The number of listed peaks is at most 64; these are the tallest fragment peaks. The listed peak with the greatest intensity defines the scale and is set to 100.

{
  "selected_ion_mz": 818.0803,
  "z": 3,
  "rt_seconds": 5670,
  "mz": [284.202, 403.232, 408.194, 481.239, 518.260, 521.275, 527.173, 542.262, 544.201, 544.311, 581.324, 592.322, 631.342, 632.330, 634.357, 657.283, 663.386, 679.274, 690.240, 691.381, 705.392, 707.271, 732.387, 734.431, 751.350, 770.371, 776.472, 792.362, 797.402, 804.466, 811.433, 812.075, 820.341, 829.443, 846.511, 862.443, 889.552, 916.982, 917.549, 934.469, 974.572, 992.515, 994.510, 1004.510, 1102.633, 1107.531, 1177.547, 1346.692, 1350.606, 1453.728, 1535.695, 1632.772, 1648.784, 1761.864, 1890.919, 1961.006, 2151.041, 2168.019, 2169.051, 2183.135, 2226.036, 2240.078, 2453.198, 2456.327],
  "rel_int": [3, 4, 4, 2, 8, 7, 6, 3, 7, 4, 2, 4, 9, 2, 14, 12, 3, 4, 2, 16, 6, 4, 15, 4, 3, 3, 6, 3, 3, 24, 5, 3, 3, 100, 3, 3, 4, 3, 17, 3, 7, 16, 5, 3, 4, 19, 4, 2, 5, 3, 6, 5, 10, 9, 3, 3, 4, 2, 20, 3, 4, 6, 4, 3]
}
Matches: {"VIAPYYLLGQDQDFPTLDLDR": "90%"}
Formula: C113H170N26O35 | Monoisotopic mass: 2451.2322 Da | Precursor error: -5.3 ppm | Matched intensity: 40% | Backbone bonds with an ion: 9 of 20 | Observed mass: 2451.219 Da
Peaks accounted for:
mz,ion
403.232,y3
518.260,y4
631.342,y5
732.387,y6
829.443,y7
1632.772,y14
2169.051,y18
2240.078,y19
284.202,b3
544.311,b5
811.433,y7-H2O
751.350,y13-H2O++
1890.919,y16-H2O
2151.041,y18-H2O
812.075,precursor-H2O+++

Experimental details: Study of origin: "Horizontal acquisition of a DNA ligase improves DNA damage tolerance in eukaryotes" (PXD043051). The material is from Adineta vaga. Sample details: material: whole animal soluble protein extract. The proteins were cleaved with trypsin. Source instrument: timsTOF Pro.